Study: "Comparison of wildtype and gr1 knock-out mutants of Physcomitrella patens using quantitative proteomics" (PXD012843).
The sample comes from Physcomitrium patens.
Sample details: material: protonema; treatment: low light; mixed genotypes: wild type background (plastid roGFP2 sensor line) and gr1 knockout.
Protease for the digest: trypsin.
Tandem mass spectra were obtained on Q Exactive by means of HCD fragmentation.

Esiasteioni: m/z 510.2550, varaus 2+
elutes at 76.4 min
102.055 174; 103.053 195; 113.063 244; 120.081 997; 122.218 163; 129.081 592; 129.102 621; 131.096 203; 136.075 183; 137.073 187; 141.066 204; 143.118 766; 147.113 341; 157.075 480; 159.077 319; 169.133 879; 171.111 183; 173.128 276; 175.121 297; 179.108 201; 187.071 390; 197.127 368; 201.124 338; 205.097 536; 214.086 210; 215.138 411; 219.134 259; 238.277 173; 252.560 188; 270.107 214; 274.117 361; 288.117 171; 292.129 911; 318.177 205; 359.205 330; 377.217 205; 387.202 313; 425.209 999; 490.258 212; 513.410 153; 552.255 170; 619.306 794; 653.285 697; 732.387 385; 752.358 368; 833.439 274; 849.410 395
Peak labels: y1 +R = 175.12, y4 +DSI = 490.26, y5 +E = 619.31, y6 +L = 732.39, y7 +T = 833.44, b2 +GE = 187.07, b3 +T = 288.12, b3-H2O = 270.11, a2 = 159.08, immonium E = 102.06
Sequences that fit: {"GETLEDSIR": 0.99}
Modifications: none; Monoisotopic mass: 1018.4931 Da; Precursor error: +2.3 ppm; Backbone bonds with an ion: 5 of 8; Source protein: aspartate carbamoyltransferase (LOC112287051, A0A2K1L7A8); Residues: 173-181; Observed mass: 1018.495 Da